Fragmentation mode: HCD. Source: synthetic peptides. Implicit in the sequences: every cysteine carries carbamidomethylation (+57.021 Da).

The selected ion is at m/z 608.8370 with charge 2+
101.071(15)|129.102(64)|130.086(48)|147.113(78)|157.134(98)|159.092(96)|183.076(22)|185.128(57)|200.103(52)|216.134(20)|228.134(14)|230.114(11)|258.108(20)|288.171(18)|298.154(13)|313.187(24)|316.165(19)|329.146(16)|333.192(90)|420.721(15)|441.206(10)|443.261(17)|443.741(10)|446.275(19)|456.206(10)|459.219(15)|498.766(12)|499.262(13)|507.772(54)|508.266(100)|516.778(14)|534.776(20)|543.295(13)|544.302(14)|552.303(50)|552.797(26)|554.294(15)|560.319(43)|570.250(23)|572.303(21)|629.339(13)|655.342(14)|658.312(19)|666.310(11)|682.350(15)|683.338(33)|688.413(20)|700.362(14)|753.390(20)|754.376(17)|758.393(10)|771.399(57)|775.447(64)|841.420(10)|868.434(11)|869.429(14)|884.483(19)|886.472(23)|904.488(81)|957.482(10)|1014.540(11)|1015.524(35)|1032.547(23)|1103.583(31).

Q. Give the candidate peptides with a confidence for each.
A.
- IAQESKNIWK (confidence 0.99)

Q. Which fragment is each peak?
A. 101.071 [imm Q] | 129.102 [y1-H2O] | 130.086 [y1-NH3] | 147.113 [y1] | 157.134 [a2] | 159.092 [imm W] | 185.128 [b2] | 200.103 [int AQ] | 216.134 [int SK] | 228.134 [int NI] | 230.114 [int QE-CO] | 258.108 [int QE] | 313.187 [b3] | 316.165 [y2-NH3] | 329.146 [int AQE] | 333.192 [y2] | 443.261 [int SKNI] | 443.741 [y7-H2O++] | 446.275 [y3] | 459.219 [int ESKN] | 507.772 [y8-H2O++] | 508.266 [y8-NH3++] | 516.778 [y8++] | 543.295 [y4-NH3] | 560.319 [y4] | 688.413 [y5] | 753.390 [b7-H2O] | 754.376 [b7-NH3] | 771.399 [b7] | 775.447 [y6] | 884.483 [b8] | 886.472 [y7-H2O] | 904.488 [y7] | 1014.540 [y8-H2O] | 1015.524 [y8-NH3] | 1032.547 [y8] | 1103.583 [y9]

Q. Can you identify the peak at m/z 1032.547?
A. Ion y8 is the peak at m/z 1032.547: the last 8 residues (QESKNIWK), charge 1+.

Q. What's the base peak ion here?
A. It is y8-NH3++ at m/z 508.266: the last 8 residues (QESKNIWK), charge 2+ after loss of ammonia.

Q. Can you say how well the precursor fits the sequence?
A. Theoretical m/z 608.8379; mass error -1.4 ppm.

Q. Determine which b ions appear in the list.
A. b2, b3, b7 and b8.